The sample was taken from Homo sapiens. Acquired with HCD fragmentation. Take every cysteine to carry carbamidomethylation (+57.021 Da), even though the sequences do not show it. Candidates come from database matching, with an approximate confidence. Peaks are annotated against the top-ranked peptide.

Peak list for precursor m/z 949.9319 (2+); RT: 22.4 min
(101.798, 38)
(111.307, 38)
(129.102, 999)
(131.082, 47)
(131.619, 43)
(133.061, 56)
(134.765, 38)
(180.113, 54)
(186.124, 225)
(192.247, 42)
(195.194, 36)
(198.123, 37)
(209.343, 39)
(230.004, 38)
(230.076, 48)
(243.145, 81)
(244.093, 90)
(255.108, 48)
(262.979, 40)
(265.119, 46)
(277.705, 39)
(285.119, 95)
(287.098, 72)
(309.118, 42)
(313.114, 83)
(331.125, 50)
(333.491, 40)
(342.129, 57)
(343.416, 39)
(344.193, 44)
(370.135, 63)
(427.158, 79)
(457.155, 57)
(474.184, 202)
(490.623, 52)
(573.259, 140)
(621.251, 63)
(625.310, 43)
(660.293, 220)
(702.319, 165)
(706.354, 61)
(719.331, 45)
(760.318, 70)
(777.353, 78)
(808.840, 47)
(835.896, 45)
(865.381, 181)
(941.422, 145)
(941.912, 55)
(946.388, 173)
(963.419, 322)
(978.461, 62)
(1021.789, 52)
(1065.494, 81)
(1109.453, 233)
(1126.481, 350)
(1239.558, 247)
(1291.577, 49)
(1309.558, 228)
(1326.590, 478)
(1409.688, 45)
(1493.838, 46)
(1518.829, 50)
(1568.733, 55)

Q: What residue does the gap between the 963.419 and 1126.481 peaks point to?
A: The spacing of 163.062 matches tyrosine (Y), whose residue mass is 163.063.

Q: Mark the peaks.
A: 133.061: y1; 474.184: y4; 621.251: y5; 777.353: y6; 963.419: y8; 1126.481: y9; 1239.558: y10; 1326.590: y11; 1568.733: y14; 230.076: b3; 331.125: b4; 573.259: b7; 660.293: b8; 244.093: y2-H2O; 457.155: y4-NH3; 760.318: y6-NH3; 946.388: y8-NH3; 1109.453: y9-NH3; 1309.558: y11-NH3; 719.331: y12-NH3(2+); 313.114: b4-H2O; 370.135: b5-H2O; 427.158: b6-H2O; 941.422: p-NH3(2+); 186.124: internal GK; 243.145: internal GGK; 342.129: internal PDE; 344.193: internal TGGK

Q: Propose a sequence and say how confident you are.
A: GDGTGGKSIYGERFPDEN, probability 99%

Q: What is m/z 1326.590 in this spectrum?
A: Assignment for m/z 1326.590: y11, i.e. the last 11 residues (SIYGERFPDEN), charge 1+.

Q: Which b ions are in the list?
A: b3, b4, b7 and b8.

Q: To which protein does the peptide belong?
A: Peptidyl-prolyl cis-trans isomerase B (PPIB, P23284), residues 110 to 127.